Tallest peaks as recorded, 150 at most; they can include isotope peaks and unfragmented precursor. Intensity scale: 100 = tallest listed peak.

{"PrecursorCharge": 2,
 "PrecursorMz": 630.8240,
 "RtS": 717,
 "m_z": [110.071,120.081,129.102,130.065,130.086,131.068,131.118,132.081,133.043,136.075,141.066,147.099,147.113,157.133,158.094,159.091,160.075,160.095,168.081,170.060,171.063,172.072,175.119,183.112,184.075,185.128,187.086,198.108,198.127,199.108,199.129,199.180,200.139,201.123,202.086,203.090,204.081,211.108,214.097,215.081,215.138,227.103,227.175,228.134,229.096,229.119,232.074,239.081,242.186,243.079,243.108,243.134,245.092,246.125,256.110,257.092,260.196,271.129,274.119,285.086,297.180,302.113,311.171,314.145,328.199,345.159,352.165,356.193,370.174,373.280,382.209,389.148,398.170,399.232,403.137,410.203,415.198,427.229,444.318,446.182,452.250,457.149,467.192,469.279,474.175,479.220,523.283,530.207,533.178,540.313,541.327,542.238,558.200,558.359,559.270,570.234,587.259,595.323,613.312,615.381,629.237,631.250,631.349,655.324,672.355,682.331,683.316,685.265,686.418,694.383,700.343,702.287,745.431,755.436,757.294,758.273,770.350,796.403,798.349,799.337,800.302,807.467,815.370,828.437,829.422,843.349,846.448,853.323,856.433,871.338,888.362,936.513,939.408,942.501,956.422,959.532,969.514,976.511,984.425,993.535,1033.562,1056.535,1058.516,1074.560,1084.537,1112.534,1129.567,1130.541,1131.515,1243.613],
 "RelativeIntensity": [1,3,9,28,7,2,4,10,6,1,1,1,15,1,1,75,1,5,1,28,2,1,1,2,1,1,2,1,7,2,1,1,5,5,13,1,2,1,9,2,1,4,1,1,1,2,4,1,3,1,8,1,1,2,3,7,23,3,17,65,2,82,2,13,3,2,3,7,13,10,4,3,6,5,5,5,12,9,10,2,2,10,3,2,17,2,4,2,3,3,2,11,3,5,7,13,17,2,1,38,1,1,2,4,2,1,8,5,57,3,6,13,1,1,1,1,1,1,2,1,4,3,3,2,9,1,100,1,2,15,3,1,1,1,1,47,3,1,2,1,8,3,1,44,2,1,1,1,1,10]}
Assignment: WDIC(cam)AGNAILK - 99%
Elemental formula: C56H89N15O16S
Calculated mass: 1259.6332 Da
Explained intensity: 58%
Observed mass: 1259.633 Da
What each peak is: 147.113 y1; 260.196 y2; 373.280 y3; 444.318 y4; 558.359 y5; 615.381 y6; 686.418 y7; 846.448 y8; 959.532 y9; 1074.560 y10; 302.113 b2; 415.198 b3; 888.362 b8; 129.102 y1-H2O; 130.086 y1-NH3; 242.186 y2-H2O; 829.422 y8-NH3; 942.501 y9-NH3; 800.302 b7-NH3; 871.338 b8-NH3; 984.425 b9-NH3; 274.119 a2; 157.133 AI-CO internal; 172.072 GN internal; 185.128 AI internal; 199.180 IL-CO internal; 201.123 DI-CO internal; 204.081 C(cam)A-CO internal; 227.175 IL internal; 229.119 DI internal; 232.074 C(cam)A internal; 243.108 AGN internal; 314.145 AGNA internal; 345.159 IC(cam)A internal; 356.193 GNAI internal; 389.148 DIC(cam) internal; 403.137 C(cam)AGN internal; 133.043 immonium C(cam); 159.091 immonium W; 160.095 immonium W 13C

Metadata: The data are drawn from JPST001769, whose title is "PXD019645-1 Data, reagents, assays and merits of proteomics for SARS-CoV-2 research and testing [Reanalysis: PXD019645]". Peptides were produced with trypsin as the protease. Instrument of acquisition: Orbitrap Fusion Lumos.